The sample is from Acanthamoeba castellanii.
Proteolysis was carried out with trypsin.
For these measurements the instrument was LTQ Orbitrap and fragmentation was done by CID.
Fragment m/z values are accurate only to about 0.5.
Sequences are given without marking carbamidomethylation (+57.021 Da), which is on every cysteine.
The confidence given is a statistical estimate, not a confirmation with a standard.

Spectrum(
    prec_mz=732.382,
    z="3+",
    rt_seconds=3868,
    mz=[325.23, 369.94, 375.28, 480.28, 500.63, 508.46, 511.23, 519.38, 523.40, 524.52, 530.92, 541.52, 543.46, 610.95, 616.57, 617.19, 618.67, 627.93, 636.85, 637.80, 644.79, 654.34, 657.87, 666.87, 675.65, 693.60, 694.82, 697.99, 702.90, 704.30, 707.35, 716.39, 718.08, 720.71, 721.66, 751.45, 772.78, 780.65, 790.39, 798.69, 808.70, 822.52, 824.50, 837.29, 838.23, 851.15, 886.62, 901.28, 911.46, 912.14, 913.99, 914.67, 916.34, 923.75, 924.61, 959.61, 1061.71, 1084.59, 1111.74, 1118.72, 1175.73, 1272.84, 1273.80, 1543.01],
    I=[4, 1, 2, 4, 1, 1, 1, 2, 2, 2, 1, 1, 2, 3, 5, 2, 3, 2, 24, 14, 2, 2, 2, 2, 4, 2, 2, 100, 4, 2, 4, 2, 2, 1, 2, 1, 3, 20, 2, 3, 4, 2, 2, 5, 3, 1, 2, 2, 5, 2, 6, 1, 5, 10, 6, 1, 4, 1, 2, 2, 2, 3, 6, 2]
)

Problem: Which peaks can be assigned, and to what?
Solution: 1175.73 [y9]; 1272.84 [y10 +P]; 636.85 [y10 2+]; 837.29 [y14 2+]; 325.23 [b3 +PVQ]; 523.40 [b5 +VV]; 808.70 [b8 +LTA]; 923.75 [b9 +D]; 1118.72 [b11-NH3]; 780.65 [y13 2+ or a8]; 924.61 [b9 iso1]

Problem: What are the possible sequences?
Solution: PVQVVLTADPDFYDIFIDK
P(correct): 99%

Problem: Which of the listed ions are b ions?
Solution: b3, b5, b8 and b9.

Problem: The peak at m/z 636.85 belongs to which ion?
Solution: The ion y10 2+ accounts for m/z 636.85: the last 10 residues (PDFYDIFIDK), charge 2+.

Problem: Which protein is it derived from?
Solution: Inosineuridine preferring nucleoside hydrolase family protein (ACA1_101060, L8GG65), residues 315 to 333.

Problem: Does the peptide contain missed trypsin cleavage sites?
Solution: Missed sites: 0.